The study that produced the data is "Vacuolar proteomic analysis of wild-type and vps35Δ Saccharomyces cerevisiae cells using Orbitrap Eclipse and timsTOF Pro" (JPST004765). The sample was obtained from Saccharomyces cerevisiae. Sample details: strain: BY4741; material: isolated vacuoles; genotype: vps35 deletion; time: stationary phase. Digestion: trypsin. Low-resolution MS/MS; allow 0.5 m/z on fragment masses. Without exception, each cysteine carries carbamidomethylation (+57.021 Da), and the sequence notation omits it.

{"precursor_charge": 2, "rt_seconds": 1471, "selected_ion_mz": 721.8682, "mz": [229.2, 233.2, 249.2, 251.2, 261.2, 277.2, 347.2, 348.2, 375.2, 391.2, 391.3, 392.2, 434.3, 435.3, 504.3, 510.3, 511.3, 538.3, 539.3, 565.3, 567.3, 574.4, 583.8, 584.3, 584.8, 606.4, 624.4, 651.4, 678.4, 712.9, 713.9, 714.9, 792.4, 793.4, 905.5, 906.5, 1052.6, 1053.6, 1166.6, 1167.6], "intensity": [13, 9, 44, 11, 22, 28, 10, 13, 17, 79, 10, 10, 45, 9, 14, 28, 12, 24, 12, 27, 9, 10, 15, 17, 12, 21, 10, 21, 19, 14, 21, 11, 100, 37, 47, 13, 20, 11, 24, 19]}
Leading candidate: YLNFLNLMSAEK
Conf.: very high, 99%
Mods: none
Elemental formula: C66H103N15O19S
Calculated monoisotopic mass: 1441.7275 Da
Precursor error: -3.9 ppm
Bond coverage: 9 of 11
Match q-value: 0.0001
Protein match: Vacuolar fusion protein CCZ1 (CCZ1, P38273)
Position in protein: 595-606
Organism: Saccharomyces cerevisiae
Observed mass: 1441.722 Da
Ions assigned:
249.2 a(2)
277.2 b(2)
347.2 y(3)
391.2 b(3)
434.3 y(4)
435.3 y(4) M+1
510.3 a(4)
538.3 b(4)
539.3 b(4) M+1
565.3 y(5)
583.8 y(10)(2+)
651.4 b(5)
678.4 y(6)
712.9 parent-H2O(2+)
792.4 y(7)
793.4 y(7) M+1
905.5 y(8)
906.5 y(8) M+1
1052.6 y(9)
1053.6 y(9) M+1
1166.6 y(10)
1167.6 b(10)